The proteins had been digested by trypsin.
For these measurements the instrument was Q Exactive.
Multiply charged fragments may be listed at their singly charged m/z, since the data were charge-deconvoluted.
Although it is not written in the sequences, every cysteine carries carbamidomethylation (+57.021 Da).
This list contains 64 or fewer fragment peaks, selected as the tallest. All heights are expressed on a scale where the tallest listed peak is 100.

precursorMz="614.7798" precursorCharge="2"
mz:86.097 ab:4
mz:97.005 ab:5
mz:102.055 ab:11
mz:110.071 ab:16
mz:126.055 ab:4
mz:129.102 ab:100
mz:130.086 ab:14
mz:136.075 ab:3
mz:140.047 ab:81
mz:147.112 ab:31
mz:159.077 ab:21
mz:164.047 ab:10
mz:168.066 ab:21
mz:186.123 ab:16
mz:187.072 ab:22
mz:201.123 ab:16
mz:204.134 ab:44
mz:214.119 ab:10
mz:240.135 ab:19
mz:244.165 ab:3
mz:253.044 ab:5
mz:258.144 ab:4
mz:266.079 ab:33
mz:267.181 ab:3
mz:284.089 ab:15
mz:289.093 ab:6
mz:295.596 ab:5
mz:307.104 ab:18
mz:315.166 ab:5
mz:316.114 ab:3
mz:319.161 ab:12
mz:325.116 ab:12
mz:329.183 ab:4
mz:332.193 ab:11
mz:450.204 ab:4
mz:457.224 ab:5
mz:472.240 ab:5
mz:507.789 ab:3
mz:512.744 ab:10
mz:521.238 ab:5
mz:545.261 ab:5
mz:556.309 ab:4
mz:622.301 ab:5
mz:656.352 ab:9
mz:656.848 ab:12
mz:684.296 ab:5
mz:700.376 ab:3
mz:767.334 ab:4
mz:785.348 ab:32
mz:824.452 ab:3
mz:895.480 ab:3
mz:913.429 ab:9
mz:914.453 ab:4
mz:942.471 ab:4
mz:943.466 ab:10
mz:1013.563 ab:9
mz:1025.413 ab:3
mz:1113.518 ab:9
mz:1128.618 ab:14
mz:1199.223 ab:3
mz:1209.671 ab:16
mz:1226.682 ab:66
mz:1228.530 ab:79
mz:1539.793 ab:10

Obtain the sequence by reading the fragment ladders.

The precursor, m/z 614.7798 with charge state 2+, has neutral mass 1227.545 Da.

The y series goes from the C-terminus, and its starting value is water plus a proton (19.018):
y1 147.112: +128.094 = K
y2 204.134: +57.022 = G
y3 319.161: +115.027 = D
y4 450.204: +131.043 = M
y5 521.238: +71.034 = A
y6 684.296: +163.058 = Y
y7 785.348: +101.052 = T
y8 913.429: +128.081 = K
y10 1113.518: +200.089 = a gap that may be A + E (this step gives no order)
MH+ - last y ion: 115.03 = D

b ladder, read from the N-terminal end, beginning with a proton (1.007):
b? 187.072: +186.065 = a gap that may be W, or A + D, or E + G (this step gives no order)
b? 316.114: +129.042 = E
b? 545.261: +229.147 = a gap that may be K + T (this step gives no order)
b? 1025.413: +480.152 = unidentified residues
Remaining mass between the last b ion and MH+ - H2O: 185.13 = a gap that may be G + K (this step gives no order)

Given the precursor mass, the b ion at 187.072 and the y ion at 1113.518 break bonds that are 71.03 apart: A

DAEKTYAMDGK, calculated mass 1227.544 Da, is the peptide that was matched.

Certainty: secure
Annotation: [(102.055, "imm(E)"), (129.102, "y1-H2O+"), (130.086, "y1-NH3+"), (136.075, "imm(Y)"), (147.112, "y1+"), (159.077, "a2+"), (186.123, "y2-H2O+"), (187.072, "b2+"), (204.134, "y2+"), (316.114, "b3+"), (319.161, "y3+"), (329.183, "AEK internal"), (450.204, "y4+"), (457.224, "y8++"), (512.744, "y9-H2O++"), (521.238, "y5+"), (545.261, "b5+"), (684.296, "y6+"), (767.334, "y7-H2O+"), (785.348, "y7+"), (913.429, "y8+"), (1025.413, "b9+"), (1113.518, "y10+")]